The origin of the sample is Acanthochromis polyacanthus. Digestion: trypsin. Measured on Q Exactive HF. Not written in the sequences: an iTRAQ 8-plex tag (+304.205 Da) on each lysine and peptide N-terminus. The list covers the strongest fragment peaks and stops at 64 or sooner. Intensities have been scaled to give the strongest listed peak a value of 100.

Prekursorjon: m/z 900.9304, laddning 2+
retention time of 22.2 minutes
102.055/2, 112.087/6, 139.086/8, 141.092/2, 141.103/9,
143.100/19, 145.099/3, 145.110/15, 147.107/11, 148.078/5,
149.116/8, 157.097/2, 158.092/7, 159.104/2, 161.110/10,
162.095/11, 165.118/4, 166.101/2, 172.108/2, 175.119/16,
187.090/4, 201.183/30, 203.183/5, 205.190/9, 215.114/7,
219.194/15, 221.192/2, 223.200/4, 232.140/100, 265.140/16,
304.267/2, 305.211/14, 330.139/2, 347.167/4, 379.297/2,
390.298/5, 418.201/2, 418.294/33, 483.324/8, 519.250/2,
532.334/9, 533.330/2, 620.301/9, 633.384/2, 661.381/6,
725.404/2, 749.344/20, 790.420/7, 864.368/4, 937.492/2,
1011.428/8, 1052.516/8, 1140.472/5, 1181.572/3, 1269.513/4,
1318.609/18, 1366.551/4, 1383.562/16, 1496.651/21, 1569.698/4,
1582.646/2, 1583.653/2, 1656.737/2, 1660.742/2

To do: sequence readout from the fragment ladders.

Precursor m/z 900.9304, charge 2+, neutral mass 1799.846 Da.

y ions, from the C-terminus, starting at water plus a proton (19.018):
y1 175.119: +156.101 = R
y2 232.140: +57.021 = G
y3 347.167: +115.027 = D
y4 418.201: +71.034 = A
y5 519.250: +101.049 = T
y6 620.301: +101.051 = T
y7 749.344: +129.043 = E
y8 864.368: +115.024 = D
y9 1011.428: +147.060 = F
y10 1140.472: +129.044 = E
y11 1269.513: +129.041 = E
y12 1383.562: +114.049 = N
End of the y ladder to MH+: 417.29 = L/I with the terminal +304.21

b series, read from the N-terminus, beginning at a proton (1.007):
b1 418.294: +417.287 = L/I with the terminal +304.21
b2 532.334: +114.040 = N
b3 661.381: +129.047 = E
b4 790.420: +129.039 = E
b5 937.492: +147.072 = F
b6 1052.516: +115.024 = D
b7 1181.572: +129.056 = E

The peptide in the match is LNEEFDETTADGR, at 1799.848 Da by calculation. The ladders do not distinguish L from I.

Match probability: 99%
Interpreted peaks: 232.140 [y2], 418.294 [b1], 749.344 [y7], 175.119 [y1], 1383.562 [y12], 305.211 [cleaved tag], 532.334 [b2], 620.301 [y6], 1011.428 [y9], 1052.516 [b6], 215.114 [y2-NH3], 158.092 [y1-NH3], 790.420 [b4], 661.381 [b3], 112.087 [immonium R-NH3], 1140.472 [y10], 390.298 [a1], 1366.551 [y12-NH3], 1569.698 [b11], 864.368 [y8], 1269.513 [y11], 347.167 [y3], 1181.572 [b7], 519.250 [y5], 330.139 [y3-NH3], 937.492 [b5], 418.201 [y4], 633.384 [a3], 102.055 [immonium E]